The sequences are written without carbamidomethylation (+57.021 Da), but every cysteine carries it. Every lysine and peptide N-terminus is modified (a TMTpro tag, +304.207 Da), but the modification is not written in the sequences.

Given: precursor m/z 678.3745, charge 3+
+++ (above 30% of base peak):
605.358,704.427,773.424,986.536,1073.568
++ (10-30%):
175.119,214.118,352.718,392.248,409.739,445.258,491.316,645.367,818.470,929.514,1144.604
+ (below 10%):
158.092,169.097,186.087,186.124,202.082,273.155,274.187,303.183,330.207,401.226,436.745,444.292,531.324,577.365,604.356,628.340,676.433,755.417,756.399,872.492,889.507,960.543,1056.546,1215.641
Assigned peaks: y(1) = 175.119, y(2) = 274.187, y(4) = 444.292, y(5) = 531.324, y(6) = 645.367, y(7) = 773.424, y(8) = 872.492, y(9) = 929.514, y(10) = 986.536, y(11) = 1073.568, y(12) = 1144.604, y(13) = 1215.641, b(1) = 392.248, b(2) = 491.316, b(3) = 605.358, b(4) = 704.427, b(5) = 818.470, b(6) = 889.507, b(7) = 960.543, y(1)-NH3 = 158.092, y(6)-NH3 = 628.340, y(7)-H2O = 755.417, y(7)-NH3 = 756.399, y(11)-NH3 = 1056.546, a(3) = 577.365, a(4) = 676.433, internal-NA = 186.087, internal-VN-CO = 186.124, internal-NS = 202.082, internal-VN = 214.118
Peptide: SVNVNAASGGVQNSGIVR (confidence 99%)
Calculated monoisotopic mass: 2032.0986 Da; Error: +1.5 ppm; Explained intensity: 85%; Cleavages seen: 16 of 17; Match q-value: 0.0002; Species: Homo sapiens; Measured neutral mass: 2032.102 Da

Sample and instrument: Sample from Homo sapiens. Experimental condition: material: cells. The digesting enzyme was trypsin. Which fragmentation method? HCD.